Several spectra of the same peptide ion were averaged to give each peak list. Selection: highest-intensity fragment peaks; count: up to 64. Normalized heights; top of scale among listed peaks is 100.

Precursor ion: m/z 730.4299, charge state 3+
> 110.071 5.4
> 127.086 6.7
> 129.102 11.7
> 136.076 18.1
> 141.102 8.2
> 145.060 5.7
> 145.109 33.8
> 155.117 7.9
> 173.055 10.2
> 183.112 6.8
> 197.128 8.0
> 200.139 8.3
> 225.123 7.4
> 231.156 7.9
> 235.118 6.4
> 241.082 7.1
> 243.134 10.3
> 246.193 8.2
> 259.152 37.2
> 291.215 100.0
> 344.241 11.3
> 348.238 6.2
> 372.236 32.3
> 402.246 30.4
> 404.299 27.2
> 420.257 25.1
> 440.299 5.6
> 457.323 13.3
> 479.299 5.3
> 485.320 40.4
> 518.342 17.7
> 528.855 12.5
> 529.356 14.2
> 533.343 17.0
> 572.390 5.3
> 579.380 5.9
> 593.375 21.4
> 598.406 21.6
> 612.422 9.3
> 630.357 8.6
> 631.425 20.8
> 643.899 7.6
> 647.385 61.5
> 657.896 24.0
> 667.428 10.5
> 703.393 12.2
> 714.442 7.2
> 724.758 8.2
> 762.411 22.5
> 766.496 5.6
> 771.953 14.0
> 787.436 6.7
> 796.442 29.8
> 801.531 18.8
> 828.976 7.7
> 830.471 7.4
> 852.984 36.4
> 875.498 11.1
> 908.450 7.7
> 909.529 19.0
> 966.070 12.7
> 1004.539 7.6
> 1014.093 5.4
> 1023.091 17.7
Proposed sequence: (itraq4)-NIILSVK(itraq4)EEIDNLEK(itraq4) - almost certain
Mods: an iTRAQ 4-plex tag on the N-terminus, an iTRAQ 4-plex tag on K7 and an iTRAQ 4-plex tag on K15
Elemental formula: C89[13C]9H169N22[15N]3O30
Monoisotopic mass: 2188.2680 Da
Share of listed intensity explained: 73%
Protein match: Dihydroorotate dehydrogenase (quinone), mitochondrial (PFF0160c, Q08210)
Fragment assignments:
- cleaved tag, 145.109
- EI-H2O internal, 225.123
- a1+, 231.156
- EI internal, 243.134
- b1+, 259.152
- y1+, 291.215
- a2+, 344.241
- b2+, 372.236
- y2-H2O+, 402.246
- y2+, 420.257
- a3+, 457.323
- b3+, 485.320
- b7++, 528.855
- b7++ iso1, 529.356
- y3+, 533.343
- LSVK(itraq4) internal, 572.390
- b8++, 593.375
- b4+, 598.406
- y4-NH3+, 630.357
- y4+, 647.385
- b9++, 657.896
- b5-H2O+, 667.428
- y9++, 703.393
- b10++, 714.442
- p-NH3+++, 724.758
- y5+, 762.411
- b6-H2O+, 766.496
- b11++, 771.953
- y11-H2O++, 787.436
- y11++, 796.442
- b12++, 828.976
- y12++, 852.984
- y6+, 875.498
- y13++, 909.529
- y14++, 966.070
- y7+, 1004.539

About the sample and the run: Species of origin: Plasmodium falciparum. Peptides were fragmented with HCD.